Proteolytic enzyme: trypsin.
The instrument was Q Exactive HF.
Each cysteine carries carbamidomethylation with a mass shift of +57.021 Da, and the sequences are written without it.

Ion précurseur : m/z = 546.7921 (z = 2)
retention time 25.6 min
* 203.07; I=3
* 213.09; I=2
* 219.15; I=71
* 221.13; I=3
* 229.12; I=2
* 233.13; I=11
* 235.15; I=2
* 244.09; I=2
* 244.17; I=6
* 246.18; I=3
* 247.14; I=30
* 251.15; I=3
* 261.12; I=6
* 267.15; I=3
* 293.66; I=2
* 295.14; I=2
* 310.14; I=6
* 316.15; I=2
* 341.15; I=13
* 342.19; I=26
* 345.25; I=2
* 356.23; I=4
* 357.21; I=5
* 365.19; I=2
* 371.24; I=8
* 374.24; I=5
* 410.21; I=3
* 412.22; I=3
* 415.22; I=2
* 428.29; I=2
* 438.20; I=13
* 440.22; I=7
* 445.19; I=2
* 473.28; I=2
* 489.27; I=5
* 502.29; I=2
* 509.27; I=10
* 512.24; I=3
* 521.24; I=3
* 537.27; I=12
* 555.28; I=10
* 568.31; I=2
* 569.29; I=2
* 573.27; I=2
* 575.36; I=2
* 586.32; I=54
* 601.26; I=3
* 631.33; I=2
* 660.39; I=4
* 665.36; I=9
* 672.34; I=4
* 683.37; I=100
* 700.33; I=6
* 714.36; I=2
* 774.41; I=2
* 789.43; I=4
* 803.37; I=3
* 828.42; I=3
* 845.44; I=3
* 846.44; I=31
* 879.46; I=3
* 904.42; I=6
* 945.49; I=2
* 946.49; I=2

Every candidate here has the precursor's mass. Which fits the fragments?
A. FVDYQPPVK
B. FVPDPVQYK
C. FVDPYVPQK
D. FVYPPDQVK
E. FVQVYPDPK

D. Matched b and y ions: 4 for A, 3 for B, 3 for C, 10 for D and 4 for E.

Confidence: 0.99
Peak assignments: 683.37 is y(6) | 219.15 is a(2) | 586.32 is y(5) | 846.44 is y(7) | 247.14 is b(2) | 342.19 is y(6)(2+) | 341.15 is PDQ internal | 438.20 is PPDQ internal | 537.27 is PPDQV internal | 233.13 is YP-CO internal | 665.36 is y(6)-H2O | 440.22 is PDQV internal | 261.12 is YP internal | 310.14 is PPD internal | 374.24 is y(3) | 357.21 is y(3)-NH3 | 489.27 is y(4) | 356.23 is y(3)-H2O | 246.18 is y(2) | 410.21 is b(3) | 828.42 is y(7)-H2O | 213.09 is PD internal | 244.09 is DQ internal | 568.31 is y(5)-H2O | 293.66 is y(5)(2+) | 569.29 is y(5)-NH3